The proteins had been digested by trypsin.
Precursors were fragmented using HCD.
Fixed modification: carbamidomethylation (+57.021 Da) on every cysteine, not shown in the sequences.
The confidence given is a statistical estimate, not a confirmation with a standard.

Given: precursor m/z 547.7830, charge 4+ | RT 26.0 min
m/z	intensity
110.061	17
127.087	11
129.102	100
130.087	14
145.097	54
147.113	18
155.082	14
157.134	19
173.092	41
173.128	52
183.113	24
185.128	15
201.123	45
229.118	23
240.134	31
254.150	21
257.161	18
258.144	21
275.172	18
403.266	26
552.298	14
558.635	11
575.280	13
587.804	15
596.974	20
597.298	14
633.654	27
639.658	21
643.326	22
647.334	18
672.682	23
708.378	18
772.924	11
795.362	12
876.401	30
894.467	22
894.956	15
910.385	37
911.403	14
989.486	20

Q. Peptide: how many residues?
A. It has 19 residues.

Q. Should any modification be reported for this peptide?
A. No, nothing to report.

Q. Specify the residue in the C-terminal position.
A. Lysine (K).

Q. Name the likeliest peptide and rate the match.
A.
1. ATVEDEKLQGKINDEDKQK | 0.99

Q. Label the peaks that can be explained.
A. y1-H2O = 129.10 | y1-NH3 = 130.09 | a2 = 145.10 | y1 = 147.11 | b2-H2O = 155.08 | b2 = 173.09 | internal TV-CO = 173.13 | internal TV-H2O = 183.11 | internal TV = 201.12 | internal VE = 229.12 | b3-H2O = 254.15 | y2-H2O = 257.16 | y2-NH3 = 258.14 | y2 = 275.17 | y3 = 403.27 | y10++ = 587.80 | y16+++ = 639.66 | y11-NH3++ = 643.33 | y5 = 647.33 | y17+++ = 672.68 | y12++ = 708.38 | y7 = 876.40 | y15++ = 894.47 | y8 = 989.49